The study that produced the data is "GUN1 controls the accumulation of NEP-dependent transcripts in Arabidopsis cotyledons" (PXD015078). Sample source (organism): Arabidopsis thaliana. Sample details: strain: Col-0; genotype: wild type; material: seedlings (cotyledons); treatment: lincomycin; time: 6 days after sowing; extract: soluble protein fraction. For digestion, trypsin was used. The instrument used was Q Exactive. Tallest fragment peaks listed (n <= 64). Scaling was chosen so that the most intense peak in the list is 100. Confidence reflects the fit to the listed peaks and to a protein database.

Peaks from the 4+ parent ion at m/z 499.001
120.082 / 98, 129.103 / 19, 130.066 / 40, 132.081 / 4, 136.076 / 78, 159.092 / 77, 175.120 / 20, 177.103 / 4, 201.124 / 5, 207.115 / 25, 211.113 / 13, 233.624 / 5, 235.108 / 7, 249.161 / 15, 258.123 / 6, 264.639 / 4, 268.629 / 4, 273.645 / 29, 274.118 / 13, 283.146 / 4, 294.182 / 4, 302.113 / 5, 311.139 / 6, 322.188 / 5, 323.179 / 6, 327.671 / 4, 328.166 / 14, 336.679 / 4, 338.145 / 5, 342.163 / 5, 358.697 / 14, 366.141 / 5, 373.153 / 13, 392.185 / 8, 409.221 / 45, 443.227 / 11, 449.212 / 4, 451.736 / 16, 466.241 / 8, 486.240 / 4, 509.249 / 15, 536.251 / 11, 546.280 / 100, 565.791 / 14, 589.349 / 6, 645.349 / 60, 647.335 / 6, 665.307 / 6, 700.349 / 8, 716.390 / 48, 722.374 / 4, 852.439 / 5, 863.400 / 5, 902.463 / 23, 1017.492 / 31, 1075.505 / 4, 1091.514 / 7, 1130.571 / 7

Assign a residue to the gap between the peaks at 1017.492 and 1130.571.
That is a gap of 113.079, so it matches leucine or isoleucine (L/I) (residue mass 113.084).

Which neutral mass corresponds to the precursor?
1991.975 Da, from (m/z − 1.00728) × 4.

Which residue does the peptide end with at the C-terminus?
R, that is, arginine.

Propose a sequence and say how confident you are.
KAEHSFYLDWAVHSFR (probable, 95%)

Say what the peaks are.
immonium F = 120.082; immonium Y = 136.076; immonium W = 159.092; y1 = 175.120; int. SF-CO = 207.115; b4++ = 233.624; int. SF = 235.108; int. WA = 258.123; y4-H2O++ = 264.639; b5-NH3++ = 268.629; y4++ = 273.645; int. DW-CO = 274.118; int. FY-CO = 283.146; int. DW = 302.113; int. FY = 311.139; y2 = 322.188; y5++ = 323.179; int. AEH = 338.145; b6-NH3++ = 342.163; y6++ = 358.697; int. DWA = 373.153; int. YLD = 392.185; y3 = 409.221; y7-NH3++ = 443.227; b4-NH3 = 449.212; y7++ = 451.736; b4 = 466.241; y8++ = 509.249; b5-NH3 = 536.251; y4 = 546.280; y9++ = 565.791; y5 = 645.349; b6 = 700.349; y6 = 716.390; b7 = 863.400; y7 = 902.463; y8 = 1017.492; b9 = 1091.514; y9 = 1130.571

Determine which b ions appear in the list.
b4, b6, b7 and b9.

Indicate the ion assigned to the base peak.
At m/z 546.280: y4, corresponding to the last 4 residues (HSFR), charge 1+.

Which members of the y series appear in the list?
y1, y2, y3, y4, y5, y6, y7, y8 and y9.

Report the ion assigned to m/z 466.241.
mz=466.241; ion=b4; description=the first 4 residues (KAEH), charge 1+